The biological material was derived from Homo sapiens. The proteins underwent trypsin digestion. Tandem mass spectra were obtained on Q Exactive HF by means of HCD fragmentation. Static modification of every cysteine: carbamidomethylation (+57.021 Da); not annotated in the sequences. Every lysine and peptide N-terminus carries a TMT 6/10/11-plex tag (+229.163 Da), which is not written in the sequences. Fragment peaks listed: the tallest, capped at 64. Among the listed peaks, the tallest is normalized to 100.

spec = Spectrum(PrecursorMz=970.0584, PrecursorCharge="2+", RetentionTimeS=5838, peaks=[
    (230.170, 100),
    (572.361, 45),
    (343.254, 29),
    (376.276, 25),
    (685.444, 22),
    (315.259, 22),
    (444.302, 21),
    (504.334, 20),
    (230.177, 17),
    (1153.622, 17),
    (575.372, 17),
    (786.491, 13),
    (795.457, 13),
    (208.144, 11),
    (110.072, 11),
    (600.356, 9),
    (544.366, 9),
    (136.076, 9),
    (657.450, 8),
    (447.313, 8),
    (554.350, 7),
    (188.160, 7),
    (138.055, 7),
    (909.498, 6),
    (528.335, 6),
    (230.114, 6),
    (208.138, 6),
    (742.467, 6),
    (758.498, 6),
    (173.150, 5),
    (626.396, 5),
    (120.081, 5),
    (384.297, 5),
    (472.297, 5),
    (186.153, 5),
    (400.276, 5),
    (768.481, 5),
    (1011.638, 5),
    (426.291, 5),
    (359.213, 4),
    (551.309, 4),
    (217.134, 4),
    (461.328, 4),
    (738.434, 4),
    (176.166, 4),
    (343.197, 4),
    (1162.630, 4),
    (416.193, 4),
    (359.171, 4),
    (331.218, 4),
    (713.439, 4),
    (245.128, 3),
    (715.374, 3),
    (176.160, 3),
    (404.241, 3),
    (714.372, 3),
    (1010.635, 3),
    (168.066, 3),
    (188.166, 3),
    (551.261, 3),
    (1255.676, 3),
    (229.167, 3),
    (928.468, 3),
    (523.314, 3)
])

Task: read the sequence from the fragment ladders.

In neutral form, the 2+ precursor at m/z 970.0584 has a mass of 1938.102 Da.

Starting from water plus a proton (19.018), the y series reads from the C-terminus:
y1 376.276: +357.258 = K(+229.16)
y2 447.313: +71.037 = A
y3 504.334: +57.021 = G
y4 575.372: +71.038 = A
y5 738.434: +163.062 = Y
y6 795.457: +57.023 = G
y7 909.498: +114.041 = N
y9 1153.622: +244.124 = maybe F + P, or L/I + M; order not shown
From the last y ion to the whole peptide (MH+): 785.49 = a stretch that the mass alone does not identify

b series, read from the N-terminus, beginning at a proton (1.007):
b1 343.254: +342.247 = L/I with the terminal +229.16
b2 444.302: +101.048 = T
b3 572.361: +128.059 = Q
b4 685.444: +113.083 = L/I
b5 786.491: +101.047 = T

Putting the steps together: LTQLT[244.124]NGYAGAK. This is not a full sequence. Read L as L or I.

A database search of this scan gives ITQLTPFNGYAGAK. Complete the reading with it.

PF accounts for the 244.124 gap (calc. 244.121).
Total: 1938.098 Da calculated, 1938.102 Da from the precursor.

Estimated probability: 0.99
Labelled peaks: 120.081 imm(F); 136.076 imm(Y); 217.134 internal-PF-CO; 230.114 internal-TQ; 230.170 whole tag; 245.128 internal-PF; 315.259 a1+; 343.197 internal-TQL; 343.254 b1+; 359.171 internal-PFN; 376.276 y1+; 416.193 internal-PFNG; 426.291 b2-H2O+; 444.302 b2+; 447.313 y2+; 504.334 y3+; 544.366 a3+; 554.350 b3-H2O+; 572.361 b3+; 575.372 y4+; 657.450 a4+; 685.444 b4+; 738.434 y5+; 758.498 a5+; 768.481 b5-H2O+; 786.491 b5+; 795.457 y6+; 909.498 y7+; 1153.622 y9+